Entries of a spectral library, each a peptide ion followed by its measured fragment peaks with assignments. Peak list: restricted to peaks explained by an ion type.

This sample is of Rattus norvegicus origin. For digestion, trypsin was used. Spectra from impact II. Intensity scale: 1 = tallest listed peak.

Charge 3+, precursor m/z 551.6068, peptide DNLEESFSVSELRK
mz=818.4678, intensity=1.00, ion=y7
mz=632.3702, intensity=0.73, ion=y5
mz=647.3294, intensity=0.55, ion=y11-NH3²⁺
mz=230.0791, intensity=0.45, ion=b2
mz=545.3445, intensity=0.38, ion=y4
mz=526.7909, intensity=0.35, ion=y9²⁺
mz=213.0499, intensity=0.35, ion=b2-NH3
mz=731.4489, intensity=0.35, ion=y6
mz=303.2124, intensity=0.34, ion=y2
mz=965.5371, intensity=0.33, ion=y8
mz=1310.6544, intensity=0.32, ion=y11
mz=202.0814, intensity=0.32, ion=a2
mz=1052.5774, intensity=0.21, ion=y9
Estimated probability: 0.99

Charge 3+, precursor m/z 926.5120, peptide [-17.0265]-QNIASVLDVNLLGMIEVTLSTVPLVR
mz=311.1714, intensity=1.00, ion=a3
mz=771.4734, intensity=0.94, ion=y7
mz=339.1648, intensity=0.89, ion=b3
mz=410.1993, intensity=0.81, ion=b4
mz=479.2207, intensity=0.59, ion=b5-H2O
mz=985.5972, intensity=0.55, ion=y9
mz=684.4341, intensity=0.54, ion=y6
mz=484.3218, intensity=0.50, ion=y4
mz=884.5538, intensity=0.34, ion=y8
mz=578.2879, intensity=0.31, ion=b6-H2O
mz=1084.6824, intensity=0.31, ion=y10
mz=442.2248, intensity=0.30, ion=internal LDVN
mz=1514.8688, intensity=0.24, ion=y14
mz=329.1434, intensity=0.24, ion=internal DVN
mz=497.2396, intensity=0.21, ion=b5
mz=1213.7158, intensity=0.18, ion=y11
mz=1326.8136, intensity=0.16, ion=y12
mz=583.3846, intensity=0.15, ion=y5
mz=709.3848, intensity=0.10, ion=b7
mz=824.4111, intensity=0.09, ion=b8
mz=1150.6053, intensity=0.09, ion=b11
Estimated probability: 0.99